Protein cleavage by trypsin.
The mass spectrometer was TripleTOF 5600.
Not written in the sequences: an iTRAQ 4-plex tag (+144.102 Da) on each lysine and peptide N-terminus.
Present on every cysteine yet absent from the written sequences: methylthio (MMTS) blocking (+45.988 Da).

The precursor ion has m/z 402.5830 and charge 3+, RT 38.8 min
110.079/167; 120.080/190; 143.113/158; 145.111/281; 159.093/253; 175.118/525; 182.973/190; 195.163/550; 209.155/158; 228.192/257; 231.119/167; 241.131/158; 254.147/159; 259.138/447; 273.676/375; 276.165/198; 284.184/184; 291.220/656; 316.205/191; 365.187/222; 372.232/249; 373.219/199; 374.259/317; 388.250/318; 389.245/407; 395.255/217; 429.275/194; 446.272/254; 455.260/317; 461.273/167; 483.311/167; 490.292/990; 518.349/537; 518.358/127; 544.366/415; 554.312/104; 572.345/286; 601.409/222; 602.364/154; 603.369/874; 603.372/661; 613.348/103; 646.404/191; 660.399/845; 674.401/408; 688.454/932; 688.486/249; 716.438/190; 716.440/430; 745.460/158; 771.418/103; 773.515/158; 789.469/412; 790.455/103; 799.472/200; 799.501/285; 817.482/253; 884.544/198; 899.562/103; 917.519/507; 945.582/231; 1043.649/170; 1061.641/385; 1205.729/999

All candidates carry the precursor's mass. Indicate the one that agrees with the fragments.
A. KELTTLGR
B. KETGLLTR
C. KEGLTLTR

C
Series b and y, matched ions: 5 for A, 6 for B and 10 for C.

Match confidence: 0.99
Fragment ions:
175.118,y1
209.155,b1++
259.138,y2-NH3
273.676,b2++
276.165,y2
389.245,y3
490.292,y4
518.358,a2
603.369,b3
603.372,y5
660.399,y6
688.454,a4
716.440,b4
771.418,y7-H2O
799.501,b5-H2O
817.482,b5
1205.729,prec